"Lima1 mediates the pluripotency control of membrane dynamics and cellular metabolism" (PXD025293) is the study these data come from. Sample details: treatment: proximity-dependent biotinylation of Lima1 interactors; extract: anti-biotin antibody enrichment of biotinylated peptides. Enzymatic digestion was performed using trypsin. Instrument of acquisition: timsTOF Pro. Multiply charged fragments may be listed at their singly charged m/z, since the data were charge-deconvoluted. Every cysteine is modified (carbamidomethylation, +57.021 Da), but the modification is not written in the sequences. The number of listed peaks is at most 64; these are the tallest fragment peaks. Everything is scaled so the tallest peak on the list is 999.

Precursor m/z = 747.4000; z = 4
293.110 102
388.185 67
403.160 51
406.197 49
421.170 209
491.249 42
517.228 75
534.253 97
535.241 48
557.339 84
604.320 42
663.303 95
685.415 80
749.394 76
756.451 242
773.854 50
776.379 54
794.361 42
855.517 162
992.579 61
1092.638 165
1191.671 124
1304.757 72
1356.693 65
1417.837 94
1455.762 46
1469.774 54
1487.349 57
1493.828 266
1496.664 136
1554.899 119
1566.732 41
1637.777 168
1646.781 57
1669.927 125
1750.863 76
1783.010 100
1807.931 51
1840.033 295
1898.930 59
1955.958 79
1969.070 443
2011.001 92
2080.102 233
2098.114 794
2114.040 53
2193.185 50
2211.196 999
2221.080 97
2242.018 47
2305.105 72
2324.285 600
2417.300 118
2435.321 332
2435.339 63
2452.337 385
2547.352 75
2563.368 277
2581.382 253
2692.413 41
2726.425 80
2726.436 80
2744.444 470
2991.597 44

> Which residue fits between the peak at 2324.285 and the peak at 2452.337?
Between the peaks lies a gap of 128.052, matching glutamine (Q), for which the residue mass is 128.059.

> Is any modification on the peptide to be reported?
Modifications to report: none.

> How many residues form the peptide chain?
The peptide has 25 residues.

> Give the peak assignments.
y5 at 685.42; y6 at 756.45; y7 at 855.52; y8 at 992.58; y10 at 1191.67; y11 at 1304.76; y12 at 1417.84; y13 at 1554.90; y14 at 1669.93; y15 at 1783.01; y16 at 1840.03; y17 at 1969.07; y18 at 2098.11; y19 at 2211.20; y20 at 2324.29; y21 at 2452.34; y22 at 2581.38; y23 at 2744.44; b3 at 406.20; b4 at 535.24; b5 at 663.30; b6 at 776.38; y18-18 at 2080.10; y19-18 at 2193.19; y21-17 at 2435.32; y22-18 at 2563.37; y23-18 at 2726.44; b3-18 at 388.19; b4-18 at 517.23; b18-18 at 2114.04; internal YE at 293.11; internal YEQ-18 at 403.16; internal YEQ at 421.17; internal IYEQ at 534.25

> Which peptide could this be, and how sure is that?
EIYEQLLEEGIDHLLAQHVAHLFIR
P(correct): 99%

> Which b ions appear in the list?
b3, b4, b5 and b6.